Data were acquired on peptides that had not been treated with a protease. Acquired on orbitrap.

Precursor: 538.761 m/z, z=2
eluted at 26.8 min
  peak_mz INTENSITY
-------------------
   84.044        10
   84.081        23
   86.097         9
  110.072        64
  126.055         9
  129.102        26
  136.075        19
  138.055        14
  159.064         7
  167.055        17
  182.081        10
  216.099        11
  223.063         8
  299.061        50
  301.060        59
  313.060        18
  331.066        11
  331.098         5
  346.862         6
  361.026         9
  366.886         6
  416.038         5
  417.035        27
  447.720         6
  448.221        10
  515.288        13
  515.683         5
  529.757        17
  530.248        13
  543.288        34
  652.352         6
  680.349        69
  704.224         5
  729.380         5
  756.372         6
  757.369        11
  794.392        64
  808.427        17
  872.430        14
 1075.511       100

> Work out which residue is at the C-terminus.
Tyrosine, written Y.

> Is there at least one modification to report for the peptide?
Nope.

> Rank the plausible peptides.
RADSIHNTY
Reliability: 0.95
Alternative assignments: nothing close

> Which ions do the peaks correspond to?
86.097	immonium L/I
110.072	immonium H
136.075	immonium Y
182.081	y1+
448.221	b8++
529.757	prec-H2O++
530.248	prec-NH3++
543.288	b5+
652.352	a6+
680.349	b6+
794.392	b7+

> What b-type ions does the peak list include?
b5, b6, b7 and b8.

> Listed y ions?
y1.

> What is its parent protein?
Sex comb on midleg-like protein 1 (SCML1, Q9UN30), residues 215 to 223.